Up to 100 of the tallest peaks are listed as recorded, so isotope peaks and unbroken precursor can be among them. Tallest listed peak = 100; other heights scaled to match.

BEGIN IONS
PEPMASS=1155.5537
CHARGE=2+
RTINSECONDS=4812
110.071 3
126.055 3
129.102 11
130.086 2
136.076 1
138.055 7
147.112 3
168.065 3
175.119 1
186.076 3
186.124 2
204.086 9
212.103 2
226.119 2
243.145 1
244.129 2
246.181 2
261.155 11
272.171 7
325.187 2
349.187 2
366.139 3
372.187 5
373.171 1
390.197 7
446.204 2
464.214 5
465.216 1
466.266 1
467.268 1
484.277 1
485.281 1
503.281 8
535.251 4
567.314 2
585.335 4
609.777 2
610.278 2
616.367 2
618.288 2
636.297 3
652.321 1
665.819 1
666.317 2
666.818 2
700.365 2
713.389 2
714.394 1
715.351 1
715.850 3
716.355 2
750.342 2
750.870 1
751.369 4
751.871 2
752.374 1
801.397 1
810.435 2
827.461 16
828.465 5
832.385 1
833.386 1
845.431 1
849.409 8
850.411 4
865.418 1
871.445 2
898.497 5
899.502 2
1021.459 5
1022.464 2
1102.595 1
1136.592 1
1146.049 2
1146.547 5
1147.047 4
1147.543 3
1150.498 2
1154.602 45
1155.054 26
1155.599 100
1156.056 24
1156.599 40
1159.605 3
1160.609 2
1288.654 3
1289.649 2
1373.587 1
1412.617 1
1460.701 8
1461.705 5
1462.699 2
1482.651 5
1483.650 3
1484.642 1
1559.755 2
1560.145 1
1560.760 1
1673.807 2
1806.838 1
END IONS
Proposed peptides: {"YGKDATNVGDEGGFAPNILENK picked at isotope +1": "probable, 90%"}
Modified residues: none
Share of listed intensity explained: 43%
Bonds covered: 16 of 21
Protein's organism: Homo sapiens
Order not fixed by the main ion series: Y1-K3, G9-D10, G13-F14, P16-N17
Peak identities:
1155.054: parent++
827.461: y7+
129.102: y1-H2O+
261.155: y2+
849.409: b8+
1460.701: y14+
503.281: y4+
390.197: y3+
828.465: y7+ isotope
1146.547: parent-NH3++
1482.651: b15+
898.497: y8+
1461.705: y14+ isotope
372.187: y3-H2O+
464.214: b4+
1021.459: b10+
535.251: b5+
1147.047: parent-NH3++ isotope
850.411: b8+ isotope
147.112: y1+
1483.650: b15+ isotope
1288.654: y12+
636.297: b6+
1159.605: y11+
1147.543: parent-NH3++ 2nd isotope
713.389: y6-NH3+
750.342: b7+
1146.049: parent-H2O++
616.367: y5+
1160.609: y11+ isotope
1289.649: y12+ isotope
186.124: internal GK
899.502: y8+ isotope
618.288: b6-H2O+
349.187: b3+
567.314: internal PNILE
810.435: y7-NH3+
1150.498: b11+
1022.464: b10+ isotope
1559.755: y15+
1462.699: y14+ 2nd isotope
212.103: internal PN
1673.807: y16+
244.129: y2-NH3+
325.187: internal PNI
446.204: b4-H2O+
130.086: y1-NH3+
136.076: imm Y
1484.642: b15+ 2nd isotope
714.394: y6-NH3+ isotope
833.386: b8-NH3+ isotope
373.171: y3-NH3+
832.385: b8-NH3+
1102.595: y10+
1806.838: b18+
465.216: b4+ isotope
243.145: y2-H2O+
1560.760: y15+ isotope

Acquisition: Sample source (organism): Homo sapiens. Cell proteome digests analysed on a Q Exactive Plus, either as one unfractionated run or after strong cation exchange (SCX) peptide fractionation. Sample conditions: method: strong cation exchange fractionation; extract: strong cation exchange peptide fraction; fraction: SCX fraction 4. Protease: trypsin. Acquired with HCD fragmentation.